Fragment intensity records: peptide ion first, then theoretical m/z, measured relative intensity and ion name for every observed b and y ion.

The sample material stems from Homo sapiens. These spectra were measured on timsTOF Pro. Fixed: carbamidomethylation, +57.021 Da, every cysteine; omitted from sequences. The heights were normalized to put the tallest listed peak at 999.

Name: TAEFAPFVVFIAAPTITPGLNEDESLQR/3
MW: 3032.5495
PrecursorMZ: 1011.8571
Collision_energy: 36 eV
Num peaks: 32
302.135 626 b3
449.203 446 b4
495.728 135 y8++
503.294 999 y4
520.240 609 b5
552.270 908 y9++
617.293 260 b6
629.307 384 y11++
632.336 502 y5
679.831 496 y12++
736.373 463 y13++
764.361 389 b7
835.423 51 y15++
863.430 282 b8
870.942 429 y16++
876.406 406 y7
906.460 570 y17++
962.498 660 b9
990.449 339 y8
1036.537 531 y19++
1086.071 818 y20++
1103.533 265 y9
1109.567 310 b10
1160.554 440 y10
1222.651 350 b11
1257.607 344 y11
1293.184 220 y24++
1293.688 130 b12
1358.655 389 y12
1364.725 536 b13
1366.718 231 y25++
1471.739 378 y13

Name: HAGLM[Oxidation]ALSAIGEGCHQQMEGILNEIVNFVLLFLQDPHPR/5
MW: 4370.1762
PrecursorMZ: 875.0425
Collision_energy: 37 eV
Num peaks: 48
263.626 644 b5++
272.172 324 y2
355.686 289 b7++
379.209 265 b4
399.202 230 b8++
409.231 292 y3
434.721 164 b9++
491.263 407 b10++
505.264 421 y8++
506.283 164 y4
519.774 376 b11++
526.244 198 b5
561.806 247 y9++
584.295 237 b12++
597.281 313 b6
618.348 251 y10++
621.310 494 y5
667.883 442 y11++
710.365 289 b7
741.417 613 y12++
749.369 108 y6
761.350 31 b15++
797.397 421 b8
798.438 414 y13++
847.972 289 y14++
862.453 198 y7
868.435 550 b9
889.409 999 b17++
904.515 299 y15++
954.929 940 b18++
969.036 240 y16++
981.519 191 b10
1009.521 619 y8
1019.451 348 b19++
1026.057 320 y17++
1047.961 202 b20++
1082.599 111 y18++
1104.503 181 b21++
1122.605 143 y9
1161.045 487 b22++
1167.583 31 b12
1167.652 136 y20++
1218.067 390 b23++
1224.604 244 b13
1232.173 247 y21++
1235.690 84 y10
1297.694 435 y22++
1334.758 185 y11

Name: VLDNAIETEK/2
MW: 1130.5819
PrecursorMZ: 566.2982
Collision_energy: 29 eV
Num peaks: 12
276.155 297 y2
328.187 172 b3
377.203 126 y3
442.230 125 b4
506.246 206 y4
513.267 16 b5
619.330 443 y5
626.351 155 b6
690.367 406 y6
804.410 37 y7
919.437 999 y8
1032.521 111 y9

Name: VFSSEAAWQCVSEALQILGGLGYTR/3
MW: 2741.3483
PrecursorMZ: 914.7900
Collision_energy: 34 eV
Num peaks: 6
496.251 999 y4
692.325 908 b7
723.378 869 y7
836.462 636 y8
878.404 934 b8
1576.869 999 y15

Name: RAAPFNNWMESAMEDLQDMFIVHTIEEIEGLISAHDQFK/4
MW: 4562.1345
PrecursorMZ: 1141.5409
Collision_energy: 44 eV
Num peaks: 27
299.183 500 b3
543.304 535 b5
558.296 767 y10++
609.280 950 b10++
674.326 457 y5
679.359 668 y12++
688.314 753 b12++
771.390 387 b7
818.356 563 b14++
832.395 394 y7
875.869 788 b15++
932.411 584 b16++
945.479 879 y8
957.469 485 b8
983.997 950 y17++
1088.509 352 b9
1115.584 485 y10
1119.474 619 b19++
1163.608 619 y20++
1217.552 70 b10
1229.128 549 y21++
1244.627 999 y11
1249.551 689 b21++
1286.641 408 y22++
1350.671 289 y23++
1474.680 718 b25++
1594.768 450 y27++

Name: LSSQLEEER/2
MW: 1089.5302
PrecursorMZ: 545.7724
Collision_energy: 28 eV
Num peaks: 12
201.123 47 b2
304.162 999 y2
416.214 371 b4
433.204 565 y3
529.298 659 b5
562.247 559 y4
675.331 727 y5
787.383 183 b7
803.389 607 y6
890.421 220 y7
916.426 214 b8
977.453 235 y8

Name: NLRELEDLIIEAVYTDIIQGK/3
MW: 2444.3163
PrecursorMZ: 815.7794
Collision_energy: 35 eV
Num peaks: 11
332.193 589 y3
605.346 999 b10++
669.867 775 b11++
705.385 775 b12++
774.436 276 y7
870.432 723 b7
937.499 477 y8
983.516 350 b8
1036.567 67 y9
1096.600 350 b9
1107.604 403 y10

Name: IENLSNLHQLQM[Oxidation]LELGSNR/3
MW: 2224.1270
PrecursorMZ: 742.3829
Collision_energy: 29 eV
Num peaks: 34
243.134 458 b2
357.177 701 b3
376.194 340 y3
433.215 999 y4
468.234 420 y8++
470.261 357 b4
525.272 407 b9++
532.264 281 y9++
546.299 827 y5
557.293 311 b5
581.814 655 b10++
645.844 735 b11++
652.835 285 y11++
675.342 323 y6
719.361 533 b12++
721.364 479 y12++
775.903 378 b13++
777.906 403 y13++
784.420 353 b7
788.426 264 y7
834.928 667 y14++
840.425 353 b14++
878.444 533 y15++
896.967 609 b15++
921.479 327 b8
925.477 512 b16++
934.986 319 y16++
935.461 646 y8
992.007 357 y17++
1056.529 378 y18++
1063.520 235 y9
1162.621 185 b10
1290.680 42 b11
1441.722 197 y12

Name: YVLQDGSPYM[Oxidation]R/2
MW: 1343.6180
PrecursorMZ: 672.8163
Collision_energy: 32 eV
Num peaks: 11
263.139 677 b2
376.223 285 b3
504.282 480 b4
582.270 607 y4
619.309 322 b5
669.302 335 y5
726.324 379 y6
763.362 341 b7
841.351 234 y7
969.409 999 y8
1082.494 626 y9

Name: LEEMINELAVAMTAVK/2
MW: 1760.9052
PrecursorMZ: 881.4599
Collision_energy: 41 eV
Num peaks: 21
243.134 345 b2
246.181 279 y2
317.218 470 y3
372.177 999 b3
418.266 449 y4
503.217 181 b4
549.307 299 y5
616.301 529 b5
620.344 205 y6
719.412 303 y7
730.344 515 b6
790.449 741 y8
859.387 362 b7
903.533 146 y9
972.471 376 b8
1032.576 359 y10
1043.508 452 b9
1142.576 258 b10
1146.619 306 y11
1259.703 303 y12
1390.743 118 y13

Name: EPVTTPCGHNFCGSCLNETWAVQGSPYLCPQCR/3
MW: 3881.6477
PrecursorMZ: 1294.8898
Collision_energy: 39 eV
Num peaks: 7
720.292 514 y5
842.371 633 b8
861.398 939 y14++
1093.473 781 b10
1237.545 228 y10
1259.533 663 b22++
1322.064 999 y22++

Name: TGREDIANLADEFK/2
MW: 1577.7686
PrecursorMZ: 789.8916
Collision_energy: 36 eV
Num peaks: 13
423.224 999 y3
538.251 215 y4
559.247 394 b5
609.288 114 y5
672.331 661 b6
743.368 329 b7
857.411 280 b8
907.452 175 y8
970.495 175 b9
1020.536 215 y9
1041.532 153 b10
1156.559 145 b11
1285.602 193 b12